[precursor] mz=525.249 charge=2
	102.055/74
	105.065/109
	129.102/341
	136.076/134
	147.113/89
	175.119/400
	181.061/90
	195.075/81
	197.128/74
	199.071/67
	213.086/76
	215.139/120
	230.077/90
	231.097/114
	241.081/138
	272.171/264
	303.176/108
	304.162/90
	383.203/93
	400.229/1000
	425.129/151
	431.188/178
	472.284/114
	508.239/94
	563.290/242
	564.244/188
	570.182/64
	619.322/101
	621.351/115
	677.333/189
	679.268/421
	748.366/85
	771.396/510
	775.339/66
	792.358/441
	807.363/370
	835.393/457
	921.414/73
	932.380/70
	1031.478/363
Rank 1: ELKDMEER, 99%
Elemental formula: C42H72N12O17S
Calculated monoisotopic mass: 1048.4859 Da
Cleavages seen: 5 of 7
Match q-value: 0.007
Measured neutral mass: 1048.483 Da
Annotated peaks: y1 = 175.119 | y2 = 304.162 | y4 = 564.244 | y5 = 679.268 | y6 = 807.363 | a1 = 102.055 | a2 = 215.139
Probable co-eluting peptide: EEDNYPQR, charge 2, m/z 525.73; its peaks: y2 = 303.176 | y3 = 400.229 | y4 = 563.290 | y5 = 677.333 | y6 = 792.358

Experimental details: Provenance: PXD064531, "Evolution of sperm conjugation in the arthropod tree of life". Sample details: organism: Cuerna striata; material: spermatostyles (pooled from several males); extract: SDS-PAGE gel slice, in-gel tryptic digest; fraction: gel slice 3. The proteins underwent trypsin digestion. Which instrument? Orbitrap Fusion Lumos.